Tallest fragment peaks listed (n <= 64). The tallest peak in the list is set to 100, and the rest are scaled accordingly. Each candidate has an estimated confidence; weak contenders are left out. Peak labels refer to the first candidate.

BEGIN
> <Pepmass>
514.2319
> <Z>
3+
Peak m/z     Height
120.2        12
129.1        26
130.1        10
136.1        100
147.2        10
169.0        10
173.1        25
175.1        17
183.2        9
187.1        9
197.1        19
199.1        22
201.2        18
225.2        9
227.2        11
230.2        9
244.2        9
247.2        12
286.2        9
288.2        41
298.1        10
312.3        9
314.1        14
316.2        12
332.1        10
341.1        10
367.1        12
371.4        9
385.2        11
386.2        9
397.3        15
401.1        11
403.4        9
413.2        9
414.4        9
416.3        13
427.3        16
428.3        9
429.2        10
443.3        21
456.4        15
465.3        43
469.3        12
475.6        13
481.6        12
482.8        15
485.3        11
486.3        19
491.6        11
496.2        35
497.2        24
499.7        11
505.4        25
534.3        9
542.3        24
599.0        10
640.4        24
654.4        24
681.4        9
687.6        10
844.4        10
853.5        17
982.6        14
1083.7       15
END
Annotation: 147.2 [y1], 397.3 [y3], 534.3 [y4], 681.4 [y5], 853.5 [y7], 427.3 [y7^2], 982.6 [y8], 1083.7 [y9], 542.3 [y9^2], 599.0 [y10^2], 247.2 [b2-98], 120.2 [immonium F], 136.1 [immonium Y]
Top hit: YT[Phospho]LTEGDFHHLK
Confidence in the match: confident, 99%
Alternatives: nothing close
Formula: C67H98N17O23P
Calculated mass: 1539.6759 Da
Explained intensity: 26%
Bonds covered: 8 of 11
Source protein: Voltage-dependent calcium channel beta subunit-associated regulatory protein (CBARP, Q8N350)
Residues: 153-164
Taxon: Homo sapiens
Neutral mass: 1539.674 Da
Residues the ladder does not order: Y1-T2, G6-D7, H10-L11

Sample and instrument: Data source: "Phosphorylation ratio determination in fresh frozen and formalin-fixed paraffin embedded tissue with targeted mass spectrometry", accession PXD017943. Origin (species): Homo sapiens. Sample conditions: material: formalin-fixed paraffin-embedded brain tissue; clinical group: glioblastoma multiforme. Instrument | Orbitrap Fusion Lumos. The fragment scans are low resolution (about ±0.5 m/z).